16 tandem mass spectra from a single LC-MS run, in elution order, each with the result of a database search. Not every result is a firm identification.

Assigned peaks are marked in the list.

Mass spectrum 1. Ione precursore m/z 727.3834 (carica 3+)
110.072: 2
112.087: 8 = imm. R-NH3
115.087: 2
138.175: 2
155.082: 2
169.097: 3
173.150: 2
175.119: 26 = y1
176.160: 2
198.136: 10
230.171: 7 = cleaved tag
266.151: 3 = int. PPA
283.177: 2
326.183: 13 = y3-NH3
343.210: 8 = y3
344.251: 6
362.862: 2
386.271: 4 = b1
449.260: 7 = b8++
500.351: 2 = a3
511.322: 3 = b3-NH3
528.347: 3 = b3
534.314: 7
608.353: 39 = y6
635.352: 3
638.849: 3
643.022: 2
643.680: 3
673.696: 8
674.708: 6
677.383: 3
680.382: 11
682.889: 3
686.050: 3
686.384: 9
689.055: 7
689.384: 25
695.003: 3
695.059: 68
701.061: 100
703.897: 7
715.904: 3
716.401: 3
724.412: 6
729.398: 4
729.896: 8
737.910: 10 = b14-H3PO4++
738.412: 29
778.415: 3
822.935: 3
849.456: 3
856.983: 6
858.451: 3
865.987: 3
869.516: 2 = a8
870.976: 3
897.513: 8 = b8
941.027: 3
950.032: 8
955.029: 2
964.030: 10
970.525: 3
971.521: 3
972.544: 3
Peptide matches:
  [+229.1629]-RAAPGTGGPTPGRS[+79.9663]PPAPAR (confidence 85%)
  anything else (confidence 15%)
Calculated monoisotopic mass: 2179.1214 Da
Bond coverage: 6 of 19
Precursor neutral mass: 2179.128 Da
Stretches of unproven order: P4-G8, P9-S14, P15-A17, P18-A19

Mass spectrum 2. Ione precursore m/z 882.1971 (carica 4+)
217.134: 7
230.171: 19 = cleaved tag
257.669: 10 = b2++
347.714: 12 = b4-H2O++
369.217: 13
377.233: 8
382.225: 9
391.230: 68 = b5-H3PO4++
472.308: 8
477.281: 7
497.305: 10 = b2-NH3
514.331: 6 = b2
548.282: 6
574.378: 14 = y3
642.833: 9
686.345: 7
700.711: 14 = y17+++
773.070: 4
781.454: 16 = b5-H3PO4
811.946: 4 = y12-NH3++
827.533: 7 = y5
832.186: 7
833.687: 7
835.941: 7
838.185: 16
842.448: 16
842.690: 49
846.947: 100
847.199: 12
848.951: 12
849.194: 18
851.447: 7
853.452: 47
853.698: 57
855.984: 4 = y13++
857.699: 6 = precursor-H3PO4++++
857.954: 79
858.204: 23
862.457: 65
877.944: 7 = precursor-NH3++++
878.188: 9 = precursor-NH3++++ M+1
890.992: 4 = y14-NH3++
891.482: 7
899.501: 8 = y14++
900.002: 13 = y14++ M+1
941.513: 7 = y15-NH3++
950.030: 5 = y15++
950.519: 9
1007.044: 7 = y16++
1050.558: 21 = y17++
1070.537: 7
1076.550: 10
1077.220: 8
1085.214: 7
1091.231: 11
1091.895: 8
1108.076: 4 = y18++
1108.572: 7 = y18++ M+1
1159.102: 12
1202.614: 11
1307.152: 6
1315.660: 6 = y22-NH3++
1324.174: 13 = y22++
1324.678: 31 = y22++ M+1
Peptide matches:
  [+229.1629]-QRPTS[+79.9663]PFSTDSNTSAAQNQSQRPRPTK[+229.1629] (confidence 65%)
  [+229.1629]-QRPT[+79.9663]SPFSTDSNTSAAQNQSQRPRPTK[+229.1629] (confidence 20%)
Precursor neutral mass: 3524.759 Da

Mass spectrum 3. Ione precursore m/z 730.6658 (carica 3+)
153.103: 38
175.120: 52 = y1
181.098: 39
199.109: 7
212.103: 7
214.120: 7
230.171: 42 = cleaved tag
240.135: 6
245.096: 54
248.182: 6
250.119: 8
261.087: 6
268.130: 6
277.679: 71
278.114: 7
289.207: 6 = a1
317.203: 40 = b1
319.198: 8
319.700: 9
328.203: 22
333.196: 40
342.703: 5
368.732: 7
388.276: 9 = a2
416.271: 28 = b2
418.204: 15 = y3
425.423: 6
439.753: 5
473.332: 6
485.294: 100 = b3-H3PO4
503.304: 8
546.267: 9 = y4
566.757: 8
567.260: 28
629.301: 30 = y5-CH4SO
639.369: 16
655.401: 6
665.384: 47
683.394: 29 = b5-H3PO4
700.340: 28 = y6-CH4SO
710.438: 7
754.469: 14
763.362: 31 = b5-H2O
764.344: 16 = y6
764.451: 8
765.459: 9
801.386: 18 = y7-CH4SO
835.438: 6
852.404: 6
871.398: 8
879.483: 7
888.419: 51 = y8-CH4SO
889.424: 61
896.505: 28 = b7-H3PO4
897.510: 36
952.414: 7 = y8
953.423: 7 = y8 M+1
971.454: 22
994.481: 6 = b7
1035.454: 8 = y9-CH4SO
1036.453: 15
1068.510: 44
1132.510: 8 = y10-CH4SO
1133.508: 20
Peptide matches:
  [+229.1629]-SVS[+79.9663]PTVNPM[+15.9949]STAM[+15.9949]QNER (confidence 90%)
  [+229.1629]-SVSPT[+79.9663]VNPM[+15.9949]STAM[+15.9949]QNER (confidence 10%)
Calculated monoisotopic mass: 2188.9697 Da
Bond coverage: 8 of 16
Precursor neutral mass: 2188.976 Da
Stretches of unproven order: S3-N7, P8-M9, S10-T11, A12-M13, N15-E16

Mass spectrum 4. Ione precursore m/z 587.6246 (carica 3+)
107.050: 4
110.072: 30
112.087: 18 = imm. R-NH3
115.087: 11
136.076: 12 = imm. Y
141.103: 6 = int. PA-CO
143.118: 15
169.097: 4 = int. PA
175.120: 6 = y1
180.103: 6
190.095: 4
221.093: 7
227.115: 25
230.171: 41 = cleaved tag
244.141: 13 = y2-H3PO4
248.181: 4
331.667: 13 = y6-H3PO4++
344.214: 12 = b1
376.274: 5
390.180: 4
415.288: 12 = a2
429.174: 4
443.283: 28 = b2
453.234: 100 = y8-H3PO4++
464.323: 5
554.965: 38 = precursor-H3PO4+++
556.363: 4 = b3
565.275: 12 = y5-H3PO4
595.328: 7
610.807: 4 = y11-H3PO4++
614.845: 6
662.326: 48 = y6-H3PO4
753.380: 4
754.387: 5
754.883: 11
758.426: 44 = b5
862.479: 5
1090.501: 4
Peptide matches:
  [+229.1629]-NVLSDSRPASYS[+79.9663]R (confidence 90%)
  [+229.1629]-NVLSDSRPAS[+79.9663]YSR (confidence 10%)
Calculated monoisotopic mass: 1759.8457 Da
Bond coverage: 5 of 12
Precursor neutral mass: 1759.852 Da
Stretches of unproven order: S4-D5, S6-S12

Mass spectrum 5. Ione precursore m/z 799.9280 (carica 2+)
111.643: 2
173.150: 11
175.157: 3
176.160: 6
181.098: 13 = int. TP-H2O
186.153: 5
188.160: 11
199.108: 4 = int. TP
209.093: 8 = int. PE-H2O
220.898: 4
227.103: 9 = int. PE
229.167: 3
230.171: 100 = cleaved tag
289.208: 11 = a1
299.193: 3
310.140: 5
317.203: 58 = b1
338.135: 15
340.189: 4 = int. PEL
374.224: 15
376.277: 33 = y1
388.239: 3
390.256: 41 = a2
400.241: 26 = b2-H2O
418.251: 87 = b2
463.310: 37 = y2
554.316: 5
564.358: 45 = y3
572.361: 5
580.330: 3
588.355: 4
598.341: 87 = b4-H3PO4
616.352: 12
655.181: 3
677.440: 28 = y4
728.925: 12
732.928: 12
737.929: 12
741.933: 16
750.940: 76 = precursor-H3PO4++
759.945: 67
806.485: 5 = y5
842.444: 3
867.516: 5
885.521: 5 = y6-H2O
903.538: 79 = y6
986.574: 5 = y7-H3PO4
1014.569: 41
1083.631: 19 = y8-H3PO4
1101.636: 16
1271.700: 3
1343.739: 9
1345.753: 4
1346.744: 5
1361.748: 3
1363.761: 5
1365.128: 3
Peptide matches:
  [+229.1629]-STPT[+79.9663]PELTSK[+229.1629] (confidence 98%)
Calculated monoisotopic mass: 1597.8370 Da
Bond coverage: 8 of 9
Precursor neutral mass: 1597.841 Da
Stretches of unproven order: P3-T4

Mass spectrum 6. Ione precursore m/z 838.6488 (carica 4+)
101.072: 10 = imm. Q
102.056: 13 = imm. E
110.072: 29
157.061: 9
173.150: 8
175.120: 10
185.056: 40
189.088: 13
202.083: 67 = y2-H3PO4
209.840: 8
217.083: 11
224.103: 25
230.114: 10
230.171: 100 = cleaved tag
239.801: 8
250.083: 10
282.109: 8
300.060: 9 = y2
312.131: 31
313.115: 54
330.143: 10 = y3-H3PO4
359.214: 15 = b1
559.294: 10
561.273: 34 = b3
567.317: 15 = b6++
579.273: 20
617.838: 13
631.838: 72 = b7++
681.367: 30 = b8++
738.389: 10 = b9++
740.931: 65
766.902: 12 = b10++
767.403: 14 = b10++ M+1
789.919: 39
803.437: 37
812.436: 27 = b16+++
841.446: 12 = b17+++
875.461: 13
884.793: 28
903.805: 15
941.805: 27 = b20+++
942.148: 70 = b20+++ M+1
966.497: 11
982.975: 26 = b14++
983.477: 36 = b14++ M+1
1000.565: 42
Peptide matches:
  [+229.1629]-ESDTK[+229.1629]NEVNGTSEDIK[+229.1629]SEGDTQS[+79.9663]N (confidence 95%)
Calculated monoisotopic mass: 3350.5607 Da
Bond coverage: 12 of 23
Precursor neutral mass: 3350.566 Da
Stretches of unproven order: S2-D3, T4-N6, T11-D14, I15-K16, E18-D20, T21-Q22, S23-N24

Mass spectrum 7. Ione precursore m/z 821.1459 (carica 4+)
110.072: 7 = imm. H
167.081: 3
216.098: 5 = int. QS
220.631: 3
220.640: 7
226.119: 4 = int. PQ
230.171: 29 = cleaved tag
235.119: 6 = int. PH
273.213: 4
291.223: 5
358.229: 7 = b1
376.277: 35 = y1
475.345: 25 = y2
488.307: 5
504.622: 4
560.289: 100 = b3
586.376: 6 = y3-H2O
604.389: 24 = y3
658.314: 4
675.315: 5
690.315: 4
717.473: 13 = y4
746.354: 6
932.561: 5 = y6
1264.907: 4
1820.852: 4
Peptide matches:
  [+229.1629]-QSDPHSM[+15.9949]DRDGQTVS[+79.9663]PQSATNLEVK[+229.1629] (confidence 55%)
  [+229.1629]-QSDPHSM[+15.9949]DRDGQTVSPQS[+79.9663]ATNLEVK[+229.1629] (confidence 10%)
  [+229.1629]-QSDPHS[+79.9663]M[+15.9949]DRDGQTVSPQSATNLEVK[+229.1629] (confidence 10%)
  [+229.1629]-QSDPHSM[+15.9949]DRDGQT[+79.9663]VSPQSATNLEVK[+229.1629] (confidence 10%)
Precursor neutral mass: 3280.554 Da

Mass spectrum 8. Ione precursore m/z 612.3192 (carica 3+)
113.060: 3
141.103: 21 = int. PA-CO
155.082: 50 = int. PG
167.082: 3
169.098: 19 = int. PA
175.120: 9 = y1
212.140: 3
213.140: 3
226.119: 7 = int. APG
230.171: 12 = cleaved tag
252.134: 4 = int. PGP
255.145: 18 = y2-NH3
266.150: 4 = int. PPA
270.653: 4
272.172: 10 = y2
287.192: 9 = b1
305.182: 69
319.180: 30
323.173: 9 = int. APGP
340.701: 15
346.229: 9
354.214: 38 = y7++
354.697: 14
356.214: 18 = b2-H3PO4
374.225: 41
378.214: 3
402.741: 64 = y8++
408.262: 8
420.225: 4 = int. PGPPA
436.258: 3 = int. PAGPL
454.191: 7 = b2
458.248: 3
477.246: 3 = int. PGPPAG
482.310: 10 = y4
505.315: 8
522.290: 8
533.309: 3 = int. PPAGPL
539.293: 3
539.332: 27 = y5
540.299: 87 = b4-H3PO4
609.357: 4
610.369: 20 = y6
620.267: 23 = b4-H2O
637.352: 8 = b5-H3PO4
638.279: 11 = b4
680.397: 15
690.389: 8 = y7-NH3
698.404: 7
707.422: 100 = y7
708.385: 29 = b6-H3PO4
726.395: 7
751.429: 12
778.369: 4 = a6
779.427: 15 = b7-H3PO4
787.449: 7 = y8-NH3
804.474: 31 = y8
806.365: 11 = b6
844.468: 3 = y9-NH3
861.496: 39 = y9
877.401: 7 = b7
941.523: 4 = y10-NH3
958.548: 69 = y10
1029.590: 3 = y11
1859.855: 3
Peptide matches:
  [+229.1629]-GS[+79.9663]PSPAAPGPPAGPLPR (confidence 90%)
  [+229.1629]-GSPS[+79.9663]PAAPGPPAGPLPR (confidence 5%)
Calculated monoisotopic mass: 1833.9341 Da
Bond coverage: 13 of 16
Precursor neutral mass: 1833.936 Da
Stretches of unproven order: P3-S4, P5-A6, P14-L15

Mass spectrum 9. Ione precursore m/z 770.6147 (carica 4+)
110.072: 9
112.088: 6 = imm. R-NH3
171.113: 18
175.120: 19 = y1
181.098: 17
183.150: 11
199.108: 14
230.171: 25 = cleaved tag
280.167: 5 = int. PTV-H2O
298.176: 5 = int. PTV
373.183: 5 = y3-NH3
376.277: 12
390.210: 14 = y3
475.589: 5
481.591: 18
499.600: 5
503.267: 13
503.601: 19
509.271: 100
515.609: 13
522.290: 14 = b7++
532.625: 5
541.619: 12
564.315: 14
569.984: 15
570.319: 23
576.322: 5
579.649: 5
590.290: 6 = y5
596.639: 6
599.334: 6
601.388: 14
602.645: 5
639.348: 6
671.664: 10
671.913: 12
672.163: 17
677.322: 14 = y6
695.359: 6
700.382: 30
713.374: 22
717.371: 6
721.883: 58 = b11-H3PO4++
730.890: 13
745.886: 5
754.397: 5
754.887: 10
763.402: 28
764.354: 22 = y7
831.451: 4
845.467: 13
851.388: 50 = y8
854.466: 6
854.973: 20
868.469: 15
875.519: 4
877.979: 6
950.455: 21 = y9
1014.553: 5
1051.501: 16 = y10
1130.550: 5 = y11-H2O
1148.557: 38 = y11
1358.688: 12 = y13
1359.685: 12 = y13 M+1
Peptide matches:
  [+229.1629]-LREQGTESRSS[+79.9663]T[+79.9663]PLPTVSSSAENTR (confidence 55%)
  [+229.1629]-LREQGTESRS[+79.9663]ST[+79.9663]PLPTVSSSAENTR (confidence 20%)
  [+229.1629]-LREQGTES[+79.9663]RSST[+79.9663]PLPTVSSSAENTR (confidence 10%)
Precursor neutral mass: 3078.430 Da

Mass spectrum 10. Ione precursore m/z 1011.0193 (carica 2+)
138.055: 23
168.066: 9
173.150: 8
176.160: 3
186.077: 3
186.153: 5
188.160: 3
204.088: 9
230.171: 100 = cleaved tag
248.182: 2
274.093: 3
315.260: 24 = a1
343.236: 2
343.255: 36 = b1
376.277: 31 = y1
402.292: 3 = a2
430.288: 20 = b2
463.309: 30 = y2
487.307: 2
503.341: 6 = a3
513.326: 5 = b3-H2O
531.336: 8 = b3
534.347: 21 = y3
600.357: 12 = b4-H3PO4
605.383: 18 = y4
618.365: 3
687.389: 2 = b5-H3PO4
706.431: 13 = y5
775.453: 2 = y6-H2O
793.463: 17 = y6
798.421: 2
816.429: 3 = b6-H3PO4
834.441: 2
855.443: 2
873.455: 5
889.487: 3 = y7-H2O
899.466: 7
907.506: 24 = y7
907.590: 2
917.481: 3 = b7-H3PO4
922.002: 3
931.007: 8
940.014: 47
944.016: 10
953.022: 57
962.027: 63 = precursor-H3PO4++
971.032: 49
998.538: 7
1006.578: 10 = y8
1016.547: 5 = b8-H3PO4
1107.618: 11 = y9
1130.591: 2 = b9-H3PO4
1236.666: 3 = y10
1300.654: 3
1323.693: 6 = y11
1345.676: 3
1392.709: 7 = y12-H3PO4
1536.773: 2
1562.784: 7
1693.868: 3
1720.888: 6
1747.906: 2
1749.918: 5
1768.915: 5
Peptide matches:
  [+229.1629]-LSTS[+79.9663]SETVNSTAASK[+229.1629] (confidence 50%)
  [+229.1629]-LSTSS[+79.9663]ETVNSTAASK[+229.1629] (confidence 45%)
Precursor neutral mass: 2020.024 Da

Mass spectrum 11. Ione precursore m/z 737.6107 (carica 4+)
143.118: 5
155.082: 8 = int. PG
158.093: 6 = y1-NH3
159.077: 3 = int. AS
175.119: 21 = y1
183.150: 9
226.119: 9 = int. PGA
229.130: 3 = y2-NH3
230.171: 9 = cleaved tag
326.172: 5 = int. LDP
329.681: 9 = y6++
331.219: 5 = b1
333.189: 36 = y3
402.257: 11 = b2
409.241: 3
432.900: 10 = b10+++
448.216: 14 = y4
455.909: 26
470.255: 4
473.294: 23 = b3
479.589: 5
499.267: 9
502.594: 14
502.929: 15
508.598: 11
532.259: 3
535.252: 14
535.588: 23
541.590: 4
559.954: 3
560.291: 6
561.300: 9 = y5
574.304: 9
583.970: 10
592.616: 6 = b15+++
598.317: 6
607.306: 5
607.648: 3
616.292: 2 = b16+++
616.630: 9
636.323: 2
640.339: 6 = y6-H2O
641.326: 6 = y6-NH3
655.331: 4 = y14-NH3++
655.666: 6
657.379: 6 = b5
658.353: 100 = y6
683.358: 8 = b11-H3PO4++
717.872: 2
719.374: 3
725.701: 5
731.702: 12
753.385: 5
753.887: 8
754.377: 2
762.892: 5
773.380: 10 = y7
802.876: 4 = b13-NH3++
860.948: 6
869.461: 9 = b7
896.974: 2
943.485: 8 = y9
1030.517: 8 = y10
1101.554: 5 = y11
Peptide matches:
  [+229.1629]-TAAPSPDRRDS[+79.9663]ASPGAASGLDPLDSAR (confidence 70%)
  [+229.1629]-TAAPSPDRRDSAS[+79.9663]PGAASGLDPLDSAR (confidence 25%)
Precursor neutral mass: 2946.414 Da

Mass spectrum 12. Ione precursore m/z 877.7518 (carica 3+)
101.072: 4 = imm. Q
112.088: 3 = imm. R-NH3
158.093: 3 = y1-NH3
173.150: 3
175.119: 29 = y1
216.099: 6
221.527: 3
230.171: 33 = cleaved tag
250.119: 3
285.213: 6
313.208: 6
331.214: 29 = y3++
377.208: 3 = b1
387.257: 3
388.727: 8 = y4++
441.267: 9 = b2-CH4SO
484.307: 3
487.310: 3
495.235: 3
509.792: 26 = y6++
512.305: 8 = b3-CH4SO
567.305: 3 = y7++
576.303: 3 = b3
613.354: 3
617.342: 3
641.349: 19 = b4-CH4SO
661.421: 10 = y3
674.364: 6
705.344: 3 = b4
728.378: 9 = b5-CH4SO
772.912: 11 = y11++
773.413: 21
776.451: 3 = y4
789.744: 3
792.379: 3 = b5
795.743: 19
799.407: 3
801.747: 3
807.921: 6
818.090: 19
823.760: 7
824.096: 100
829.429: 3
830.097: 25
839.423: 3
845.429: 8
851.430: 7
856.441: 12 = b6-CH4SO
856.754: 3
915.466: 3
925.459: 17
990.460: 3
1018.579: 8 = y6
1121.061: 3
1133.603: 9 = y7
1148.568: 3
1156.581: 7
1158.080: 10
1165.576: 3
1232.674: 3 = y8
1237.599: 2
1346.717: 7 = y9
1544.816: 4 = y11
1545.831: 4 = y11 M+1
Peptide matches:
  [+229.1629]-M[+15.9949]QAESQS[+79.9663]PTNVDLEDK[+229.1629]ER (confidence 98%)
Calculated monoisotopic mass: 2630.2301 Da
Bond coverage: 12 of 17
Precursor neutral mass: 2630.234 Da
Stretches of unproven order: Q2-A3, Q6-S7, P8-T9, L13-E14, K16-E17

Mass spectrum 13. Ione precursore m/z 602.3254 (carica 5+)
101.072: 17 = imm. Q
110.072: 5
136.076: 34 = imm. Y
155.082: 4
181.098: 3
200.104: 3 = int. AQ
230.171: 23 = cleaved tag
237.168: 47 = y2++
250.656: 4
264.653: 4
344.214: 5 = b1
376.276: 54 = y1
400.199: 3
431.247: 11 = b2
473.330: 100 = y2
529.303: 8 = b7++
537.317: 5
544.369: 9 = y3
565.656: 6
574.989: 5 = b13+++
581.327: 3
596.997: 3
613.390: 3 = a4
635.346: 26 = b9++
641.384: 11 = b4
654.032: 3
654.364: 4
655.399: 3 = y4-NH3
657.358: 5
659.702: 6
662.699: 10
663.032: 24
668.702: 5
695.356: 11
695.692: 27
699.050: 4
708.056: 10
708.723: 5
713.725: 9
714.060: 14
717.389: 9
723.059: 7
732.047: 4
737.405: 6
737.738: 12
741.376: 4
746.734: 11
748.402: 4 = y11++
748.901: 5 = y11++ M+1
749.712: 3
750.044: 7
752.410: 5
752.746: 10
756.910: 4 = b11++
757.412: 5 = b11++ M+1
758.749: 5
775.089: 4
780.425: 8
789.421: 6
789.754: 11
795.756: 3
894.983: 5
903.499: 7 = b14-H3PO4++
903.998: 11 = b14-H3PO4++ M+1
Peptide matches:
  [+229.1629]-NSPLPYRPDSRPLT[+79.9663]PTYAQAPK[+229.1629] (confidence 90%)
Calculated monoisotopic mass: 3006.5734 Da
Bond coverage: 10 of 21
Precursor neutral mass: 3006.591 Da
Stretches of unproven order: P3-L4, P5-R7, P8-D9, S10-R11, P12-L13, T14-Q19

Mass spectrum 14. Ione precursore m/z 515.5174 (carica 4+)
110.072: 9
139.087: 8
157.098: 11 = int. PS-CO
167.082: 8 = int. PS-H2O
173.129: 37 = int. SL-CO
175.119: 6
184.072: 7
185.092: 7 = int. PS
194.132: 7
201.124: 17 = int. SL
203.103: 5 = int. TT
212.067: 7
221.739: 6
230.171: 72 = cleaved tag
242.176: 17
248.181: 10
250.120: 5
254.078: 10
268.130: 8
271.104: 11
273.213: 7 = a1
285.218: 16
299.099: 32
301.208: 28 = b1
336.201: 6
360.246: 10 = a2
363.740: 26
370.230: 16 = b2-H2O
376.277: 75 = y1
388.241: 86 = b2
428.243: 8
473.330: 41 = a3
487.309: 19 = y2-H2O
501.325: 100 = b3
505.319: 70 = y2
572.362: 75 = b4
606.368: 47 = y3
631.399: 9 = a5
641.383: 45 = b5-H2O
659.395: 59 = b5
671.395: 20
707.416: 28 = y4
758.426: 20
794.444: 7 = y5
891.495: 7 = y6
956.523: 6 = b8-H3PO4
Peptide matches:
  [+229.1629]-ASLASLDS[+79.9663]NPSTTEK[+229.1629] (confidence 85%)
  [+229.1629]-ASLASLDSNPS[+79.9663]TTEK[+229.1629] (confidence 10%)
Calculated monoisotopic mass: 2058.0288 Da
Bond coverage: 11 of 14
Precursor neutral mass: 2058.040 Da
Stretches of unproven order: L6-N9

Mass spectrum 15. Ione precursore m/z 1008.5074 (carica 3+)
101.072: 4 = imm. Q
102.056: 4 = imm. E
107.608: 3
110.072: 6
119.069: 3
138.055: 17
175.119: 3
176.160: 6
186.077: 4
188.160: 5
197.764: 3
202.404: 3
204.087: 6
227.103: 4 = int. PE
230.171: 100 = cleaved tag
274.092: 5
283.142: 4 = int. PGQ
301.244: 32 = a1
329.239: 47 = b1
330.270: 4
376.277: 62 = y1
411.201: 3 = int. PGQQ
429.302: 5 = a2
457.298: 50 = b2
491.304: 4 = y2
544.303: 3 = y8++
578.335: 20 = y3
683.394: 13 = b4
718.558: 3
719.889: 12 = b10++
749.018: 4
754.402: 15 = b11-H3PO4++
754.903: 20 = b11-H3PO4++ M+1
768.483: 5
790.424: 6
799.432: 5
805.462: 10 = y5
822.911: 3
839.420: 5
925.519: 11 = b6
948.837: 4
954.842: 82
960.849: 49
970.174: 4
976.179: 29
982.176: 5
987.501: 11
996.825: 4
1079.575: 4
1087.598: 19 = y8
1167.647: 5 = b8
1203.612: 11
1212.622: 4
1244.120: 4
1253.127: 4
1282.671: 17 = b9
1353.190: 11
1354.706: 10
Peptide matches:
  [+229.1629]-VQPEIEELDRS[+79.9663]PSM[+15.9949]PGQQVSDK[+229.1629] (confidence 98%)
Calculated monoisotopic mass: 3022.4724 Da
Bond coverage: 12 of 21
Precursor neutral mass: 3022.500 Da
Stretches of unproven order: P3-E4, I5-E6, E7-L8, S11-M14, P15-Q17, Q18-V19

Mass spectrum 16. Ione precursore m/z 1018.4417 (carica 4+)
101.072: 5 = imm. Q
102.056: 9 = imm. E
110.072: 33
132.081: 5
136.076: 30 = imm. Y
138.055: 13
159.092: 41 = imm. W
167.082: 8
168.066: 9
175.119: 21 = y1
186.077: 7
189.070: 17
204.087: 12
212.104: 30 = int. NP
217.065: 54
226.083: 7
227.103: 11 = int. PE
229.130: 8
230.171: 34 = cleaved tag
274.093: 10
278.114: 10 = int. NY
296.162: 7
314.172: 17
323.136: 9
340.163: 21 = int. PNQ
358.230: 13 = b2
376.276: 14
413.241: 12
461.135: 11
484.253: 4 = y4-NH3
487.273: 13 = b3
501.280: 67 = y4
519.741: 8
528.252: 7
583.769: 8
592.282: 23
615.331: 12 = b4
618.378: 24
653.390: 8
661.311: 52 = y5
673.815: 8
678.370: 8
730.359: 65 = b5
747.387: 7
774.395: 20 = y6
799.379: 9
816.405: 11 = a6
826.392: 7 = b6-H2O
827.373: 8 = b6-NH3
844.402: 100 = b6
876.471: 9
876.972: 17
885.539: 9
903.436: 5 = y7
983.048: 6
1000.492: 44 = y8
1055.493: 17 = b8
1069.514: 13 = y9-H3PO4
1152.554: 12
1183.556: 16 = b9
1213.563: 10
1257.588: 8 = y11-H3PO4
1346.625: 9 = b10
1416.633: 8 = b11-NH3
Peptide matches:
  [+229.1629]-GAEQDNPNQYSWGENYAASSGLM[+15.9949]STS[+79.9663]PELC[+57.0215]PTQR (confidence 85%)
  anything else (confidence 15%)
Calculated monoisotopic mass: 4069.7298 Da
Bond coverage: 14 of 33
Precursor neutral mass: 4069.738 Da
Stretches of unproven order: G1-A2, P7-N8, S11-S26, P31-Q33

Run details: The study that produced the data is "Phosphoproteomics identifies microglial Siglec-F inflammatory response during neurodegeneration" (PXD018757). The biological material was derived from Mus musculus. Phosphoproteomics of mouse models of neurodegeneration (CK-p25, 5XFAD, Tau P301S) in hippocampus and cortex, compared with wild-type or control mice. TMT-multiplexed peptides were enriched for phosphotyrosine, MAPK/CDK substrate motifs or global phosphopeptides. Sample conditions: method: TMT labelled, phosphopeptide enrichment, LC-MS/MS. Digestion of the proteins employed trypsin. MS/MS fragmentation: HCD.